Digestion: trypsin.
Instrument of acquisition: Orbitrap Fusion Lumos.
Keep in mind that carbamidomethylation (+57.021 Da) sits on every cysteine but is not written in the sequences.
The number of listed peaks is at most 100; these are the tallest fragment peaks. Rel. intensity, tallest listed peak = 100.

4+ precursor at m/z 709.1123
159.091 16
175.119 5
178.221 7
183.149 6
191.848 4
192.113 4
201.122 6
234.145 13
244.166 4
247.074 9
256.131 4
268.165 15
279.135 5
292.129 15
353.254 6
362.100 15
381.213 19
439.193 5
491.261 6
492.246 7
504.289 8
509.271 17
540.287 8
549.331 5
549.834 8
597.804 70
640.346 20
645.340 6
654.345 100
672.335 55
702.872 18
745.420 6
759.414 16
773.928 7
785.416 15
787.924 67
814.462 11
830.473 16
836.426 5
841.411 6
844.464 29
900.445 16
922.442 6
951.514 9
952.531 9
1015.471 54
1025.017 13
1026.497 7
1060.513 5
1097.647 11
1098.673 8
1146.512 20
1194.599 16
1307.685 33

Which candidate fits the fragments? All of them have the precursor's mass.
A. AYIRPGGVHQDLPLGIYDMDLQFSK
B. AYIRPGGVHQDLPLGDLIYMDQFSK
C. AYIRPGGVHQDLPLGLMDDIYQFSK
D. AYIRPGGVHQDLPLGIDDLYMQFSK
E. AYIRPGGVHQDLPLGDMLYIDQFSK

C; AYIRPGGVHQDLPLGLMDDIYQFSK. For the b and y ions, the match counts are 16 for A, 14 for B, 22 for C, 16 for D and 16 for E.

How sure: confident, 99%
Labelled peaks: 234.145 [y2], 247.074 [int MD], 268.165 [int PLG], 292.129 [int YQ], 362.100 [int MDD], 381.213 [y3], 491.261 [y4-H2O], 492.246 [y4-NH3], 504.289 [b4], 509.271 [y4], 540.287 [b10++], 597.804 [b11++], 645.340 [b18+++], 654.345 [b12++], 672.335 [y5], 702.872 [b13++], 759.414 [b14++], 785.416 [y6], 787.924 [b15++], 814.462 [b8], 844.464 [b16++], 900.445 [y7], 951.514 [b9], 1015.471 [y8], 1025.017 [b19++], 1146.512 [y9], 1194.599 [b11], 1307.685 [b12]